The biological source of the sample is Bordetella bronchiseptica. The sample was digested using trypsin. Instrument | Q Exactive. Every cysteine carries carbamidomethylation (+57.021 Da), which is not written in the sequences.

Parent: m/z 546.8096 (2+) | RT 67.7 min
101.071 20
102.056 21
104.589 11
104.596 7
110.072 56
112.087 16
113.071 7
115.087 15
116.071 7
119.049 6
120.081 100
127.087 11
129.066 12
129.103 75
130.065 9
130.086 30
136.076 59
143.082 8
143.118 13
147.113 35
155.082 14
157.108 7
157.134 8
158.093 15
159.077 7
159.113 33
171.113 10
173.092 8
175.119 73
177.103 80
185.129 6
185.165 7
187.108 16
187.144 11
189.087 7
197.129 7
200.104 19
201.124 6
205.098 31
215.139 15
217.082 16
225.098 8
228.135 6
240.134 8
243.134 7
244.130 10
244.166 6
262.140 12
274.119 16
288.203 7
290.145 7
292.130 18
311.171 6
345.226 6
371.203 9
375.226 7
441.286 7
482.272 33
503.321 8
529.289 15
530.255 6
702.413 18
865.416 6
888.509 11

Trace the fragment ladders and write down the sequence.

For precursor m/z 546.8096 and charge 2+: neutral mass 1091.605 Da.

y ladder, read from the C-terminal end, beginning with water plus a proton (19.018):
y1 147.113: +128.095 = K
y2 262.140: +115.027 = D
y3 375.226: +113.086 = L/I
y4 503.321: +128.095 = K
y6 702.413: +199.092 = a gap that fits A + Q (order open)
y? 888.509: +186.096 = a gap that fits W, or S + V (order open)
Delta mass, final y ion to intact peptide (MH+): 204.10 = a gap that fits F + G (order open)

b ions: N-terminus first, starting mass one proton (1.007):
b2 205.098: +204.091 = a gap that fits F + G (order open)
b3 292.130: +87.032 = S

Between the cleavages of b 292.130 and y 702.413, by the precursor mass: 99.08 = V

From these steps alone: (204.091 Da)SV(199.092 Da)KLDK. Mass does not tell L from I, so L stands for either.

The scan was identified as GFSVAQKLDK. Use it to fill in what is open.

Gap 204.091 -> GF (204.090)
Gap 199.092 -> AQ (199.096)
The peptide's calculated mass is 1091.598 Da.

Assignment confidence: 90%
Fragment annotation: 120.081 immonium F; 177.103 a2; 129.103 y1-H2O; 147.113 y1; 205.098 b2; 130.086 y1-NH3; 101.071 immonium Q; 702.413 y6; 292.130 b3; 274.119 b3-H2O; 262.140 y2; 888.509 y8; 244.130 y2-H2O; 503.321 y4; 441.286 int(AQKL); 375.226 y3